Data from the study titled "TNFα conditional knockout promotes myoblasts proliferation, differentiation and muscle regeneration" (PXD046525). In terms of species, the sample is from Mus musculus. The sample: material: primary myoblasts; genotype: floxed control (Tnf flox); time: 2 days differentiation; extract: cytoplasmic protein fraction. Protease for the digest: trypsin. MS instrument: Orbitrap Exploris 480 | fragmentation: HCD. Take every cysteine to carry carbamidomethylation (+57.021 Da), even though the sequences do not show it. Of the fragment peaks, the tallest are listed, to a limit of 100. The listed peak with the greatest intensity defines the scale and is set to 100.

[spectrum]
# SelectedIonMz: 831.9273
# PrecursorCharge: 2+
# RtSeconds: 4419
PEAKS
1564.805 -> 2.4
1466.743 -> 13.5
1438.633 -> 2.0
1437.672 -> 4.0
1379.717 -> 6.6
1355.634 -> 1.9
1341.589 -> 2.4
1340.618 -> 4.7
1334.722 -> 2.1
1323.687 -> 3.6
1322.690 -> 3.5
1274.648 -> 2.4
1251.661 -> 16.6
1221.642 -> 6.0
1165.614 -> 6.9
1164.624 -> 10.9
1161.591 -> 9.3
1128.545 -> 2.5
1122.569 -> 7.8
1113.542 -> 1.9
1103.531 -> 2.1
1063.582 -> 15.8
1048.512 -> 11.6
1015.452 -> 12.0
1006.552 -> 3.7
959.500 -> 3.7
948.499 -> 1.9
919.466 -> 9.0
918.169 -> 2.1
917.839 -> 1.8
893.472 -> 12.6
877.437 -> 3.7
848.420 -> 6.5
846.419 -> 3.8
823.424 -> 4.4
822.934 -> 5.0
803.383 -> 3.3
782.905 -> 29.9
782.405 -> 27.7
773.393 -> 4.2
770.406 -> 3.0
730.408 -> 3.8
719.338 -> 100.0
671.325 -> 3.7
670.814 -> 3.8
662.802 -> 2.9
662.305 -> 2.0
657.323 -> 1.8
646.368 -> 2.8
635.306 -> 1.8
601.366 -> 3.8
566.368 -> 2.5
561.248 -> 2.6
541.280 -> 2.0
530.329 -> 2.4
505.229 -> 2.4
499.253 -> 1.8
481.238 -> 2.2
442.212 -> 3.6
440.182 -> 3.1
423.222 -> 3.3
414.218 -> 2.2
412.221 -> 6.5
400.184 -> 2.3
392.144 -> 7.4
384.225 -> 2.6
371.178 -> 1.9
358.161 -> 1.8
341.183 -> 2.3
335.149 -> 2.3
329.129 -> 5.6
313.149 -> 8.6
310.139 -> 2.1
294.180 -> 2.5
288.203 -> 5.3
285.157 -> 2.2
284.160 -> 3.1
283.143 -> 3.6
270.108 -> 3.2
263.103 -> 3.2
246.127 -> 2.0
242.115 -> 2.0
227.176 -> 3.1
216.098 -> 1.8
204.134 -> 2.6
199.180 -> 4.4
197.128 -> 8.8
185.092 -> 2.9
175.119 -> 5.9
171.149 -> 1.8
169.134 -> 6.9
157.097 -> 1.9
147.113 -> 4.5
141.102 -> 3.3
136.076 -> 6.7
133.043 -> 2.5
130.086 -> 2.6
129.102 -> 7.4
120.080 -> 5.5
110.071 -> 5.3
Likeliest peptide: APCIVYIDEIDAVGK
Confidence in the match: strong
Mass error: +4.0 ppm; Bond coverage: 7 of 14; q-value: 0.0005; From protein: Mitochondrial inner membrane m-AAA protease component paraplegin (Spg7, Q3ULF4); Protein positions: 401-415; Taxon: Mus musculus; Order not fixed by the main ion series: A1-C3, D8-V13
Fragment annotation: y1+ +K (147.113); y2+ +G (204.134); y8+ (846.419); y9+ +I (959.500); y10+ +Y (1122.569); y11+ +V (1221.642); y12+ +I (1334.722); b3+ +APC (329.129); b4+ +I (442.212); b5+ +V (541.280); y1-H2O+ (129.102); y1-NH3+ (130.086); a2+ (141.102); a4+ (414.218); Imm-C(cam) (133.043); Imm-Y (136.076)